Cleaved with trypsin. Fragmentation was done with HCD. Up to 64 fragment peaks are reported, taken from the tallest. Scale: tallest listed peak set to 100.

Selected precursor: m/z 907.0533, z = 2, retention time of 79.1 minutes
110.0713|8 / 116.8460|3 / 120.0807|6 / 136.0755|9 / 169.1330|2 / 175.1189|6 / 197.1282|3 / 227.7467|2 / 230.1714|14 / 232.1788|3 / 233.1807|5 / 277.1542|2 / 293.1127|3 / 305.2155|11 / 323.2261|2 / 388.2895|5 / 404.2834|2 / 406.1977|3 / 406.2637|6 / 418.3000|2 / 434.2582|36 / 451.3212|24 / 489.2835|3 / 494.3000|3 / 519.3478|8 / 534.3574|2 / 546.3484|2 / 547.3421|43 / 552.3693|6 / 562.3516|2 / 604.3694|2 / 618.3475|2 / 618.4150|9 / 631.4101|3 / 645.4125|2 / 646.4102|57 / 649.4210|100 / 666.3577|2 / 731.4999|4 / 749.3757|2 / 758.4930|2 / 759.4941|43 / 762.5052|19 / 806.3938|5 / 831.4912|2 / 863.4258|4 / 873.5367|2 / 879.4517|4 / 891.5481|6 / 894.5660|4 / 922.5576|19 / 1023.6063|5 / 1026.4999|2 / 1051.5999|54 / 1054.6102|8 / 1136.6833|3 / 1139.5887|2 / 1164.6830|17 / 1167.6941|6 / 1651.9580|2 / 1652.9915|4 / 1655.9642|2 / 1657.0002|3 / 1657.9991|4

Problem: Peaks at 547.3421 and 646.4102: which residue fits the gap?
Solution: Peak-to-peak difference 99.0681; matches valine (V), residue mass 99.0684.

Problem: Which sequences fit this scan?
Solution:
  [TMTpro]-ELVLYEIPTK[TMTpro], very high

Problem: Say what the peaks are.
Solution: Imm-Y = 136.0755, int LY = 277.1542, int YE = 293.1127, whole tag = 305.2155, int LYE = 406.1977, a1 = 406.2637, b1 = 434.2582, y1 = 451.3212, a2 = 519.3478, y2-H2O = 534.3574, b2 = 547.3421, y2 = 552.3693, a3 = 618.4150, y3-H2O = 631.4101, b3 = 646.4102, y3 = 649.4210, a4 = 731.4999, b4 = 759.4941, y4 = 762.5052, y5-H2O = 873.5367, y5 = 891.5481, a5 = 894.5660, b5 = 922.5576, a6 = 1023.6063, b6 = 1051.5999, y6 = 1054.6102, a7 = 1136.6833, b7 = 1164.6830, y7 = 1167.6941

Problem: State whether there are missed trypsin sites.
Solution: None present.